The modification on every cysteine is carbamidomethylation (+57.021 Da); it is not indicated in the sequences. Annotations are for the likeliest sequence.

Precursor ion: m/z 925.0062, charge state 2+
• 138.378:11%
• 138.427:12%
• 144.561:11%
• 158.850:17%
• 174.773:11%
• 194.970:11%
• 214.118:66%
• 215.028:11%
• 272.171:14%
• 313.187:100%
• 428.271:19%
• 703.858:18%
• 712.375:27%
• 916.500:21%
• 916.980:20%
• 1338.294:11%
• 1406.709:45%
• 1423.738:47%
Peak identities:
272.171 → y2 +PR
428.271 → y3 +R
1423.738 → y12
712.375 → y12^2
214.118 → b2 +VN
313.187 → b3 +V
1406.709 → y12-NH3
703.858 → y12-NH3^2
Leading candidate: VNVIPVSQQQAQERPR
P(correct): 90%
Modified residues: none | Molecular formula: C78H133N27O25 | Monoisotopic mass: 1847.9966 Da | Precursor error: +0.7 ppm | Intensity explained: 71% | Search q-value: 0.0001 | From protein: 40S ribosomal protein S17 (ASPBRDRAFT_55138, A0A1L9UJK7) | Residues: 162-177 | Taxon: Aspergillus brasiliensis | Observed mass: 1847.998 Da | Stretches of unproven order: V1-N2, P5-E13, P15-R16

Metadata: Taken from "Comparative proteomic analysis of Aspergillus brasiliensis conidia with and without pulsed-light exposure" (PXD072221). The sample was obtained from Aspergillus brasiliensis CBS 101740. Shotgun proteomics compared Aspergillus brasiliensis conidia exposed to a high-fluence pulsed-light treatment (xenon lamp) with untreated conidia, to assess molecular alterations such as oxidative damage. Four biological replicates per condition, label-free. Experimental condition: strain: CBS 101740; material: conidia; treatment: pulsed light; dose: 1.24 J/cm2. The proteins underwent trypsin digestion. MS instrument: Q Exactive HF.